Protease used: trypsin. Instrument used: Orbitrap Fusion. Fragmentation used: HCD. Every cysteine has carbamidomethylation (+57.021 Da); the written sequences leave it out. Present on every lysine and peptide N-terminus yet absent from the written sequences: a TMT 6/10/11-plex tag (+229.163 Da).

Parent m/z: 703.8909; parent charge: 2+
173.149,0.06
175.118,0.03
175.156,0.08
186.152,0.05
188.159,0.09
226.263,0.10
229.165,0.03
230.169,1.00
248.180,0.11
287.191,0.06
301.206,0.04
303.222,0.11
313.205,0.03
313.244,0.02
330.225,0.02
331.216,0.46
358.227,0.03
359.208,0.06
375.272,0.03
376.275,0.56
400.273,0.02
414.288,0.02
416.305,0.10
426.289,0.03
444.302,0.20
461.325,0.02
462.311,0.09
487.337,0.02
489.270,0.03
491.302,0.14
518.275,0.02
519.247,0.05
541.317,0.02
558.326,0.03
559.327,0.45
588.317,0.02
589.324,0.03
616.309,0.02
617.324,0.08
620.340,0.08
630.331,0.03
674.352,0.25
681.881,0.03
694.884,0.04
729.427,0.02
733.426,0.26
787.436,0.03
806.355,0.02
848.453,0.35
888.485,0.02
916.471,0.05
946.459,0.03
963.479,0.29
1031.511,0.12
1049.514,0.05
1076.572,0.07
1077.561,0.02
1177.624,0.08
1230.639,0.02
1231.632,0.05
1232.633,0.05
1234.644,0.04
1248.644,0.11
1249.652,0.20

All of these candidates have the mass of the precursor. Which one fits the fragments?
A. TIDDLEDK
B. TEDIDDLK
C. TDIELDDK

Answer: A
Compare the matched b and y ions: 14 for A, 4 for B and 8 for C.

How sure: 99%
Peak labels: whole tag 230.169, a1 303.222, b1 331.216, y1 376.275, a2 416.305, b2-H2O 426.289, b2 444.302, y2 491.302, b3-H2O 541.317, b3 559.327, y3 620.340, b4 674.352, precursor-H2O(2+) 694.884, y4 733.426, b5 787.436, y5 848.453, a6 888.485, b6 916.471, y6-NH3 946.459, y6 963.479, b7 1031.511, y7 1076.572